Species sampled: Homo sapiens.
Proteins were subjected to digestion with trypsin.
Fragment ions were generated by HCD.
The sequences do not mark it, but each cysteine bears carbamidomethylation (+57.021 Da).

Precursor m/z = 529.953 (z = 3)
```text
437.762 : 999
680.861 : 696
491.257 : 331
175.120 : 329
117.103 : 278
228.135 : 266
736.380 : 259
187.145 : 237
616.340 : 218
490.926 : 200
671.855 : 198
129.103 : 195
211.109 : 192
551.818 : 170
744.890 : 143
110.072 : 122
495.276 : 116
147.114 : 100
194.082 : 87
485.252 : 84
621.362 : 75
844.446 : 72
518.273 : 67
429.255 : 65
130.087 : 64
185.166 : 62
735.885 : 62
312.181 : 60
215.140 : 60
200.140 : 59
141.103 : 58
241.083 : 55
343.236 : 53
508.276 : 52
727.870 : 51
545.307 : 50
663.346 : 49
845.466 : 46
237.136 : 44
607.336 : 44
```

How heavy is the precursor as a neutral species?
By the relation M = (m/z − 1.00728) × 3, M is 1586.837 Da.

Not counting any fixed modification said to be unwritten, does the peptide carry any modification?
No.

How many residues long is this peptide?
13 residues long.

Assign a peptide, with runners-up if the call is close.
* VQEEIDHVIGRHR: 99%

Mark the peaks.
{"110.072": "imm(H)", "175.120": "y1+", "200.140": "a2+", "211.109": "b2-NH3+", "228.135": "b2+", "237.136": "internal-HV", "312.181": "y2+", "437.762": "y7++", "495.276": "y8++", "508.276": "y4-NH3+", "551.818": "y9++", "607.336": "y10-H2O++", "616.340": "y10++", "621.362": "y5-NH3+", "671.855": "y11-H2O++", "680.861": "y11++", "735.885": "y12-H2O++", "736.380": "y12-NH3++", "744.890": "y12++"}

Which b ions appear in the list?
b2.

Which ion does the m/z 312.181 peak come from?
That peak, m/z 312.181, is y2+: the last 2 residues (HR), charge 1+.

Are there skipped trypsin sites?
It contains 1, located after R11.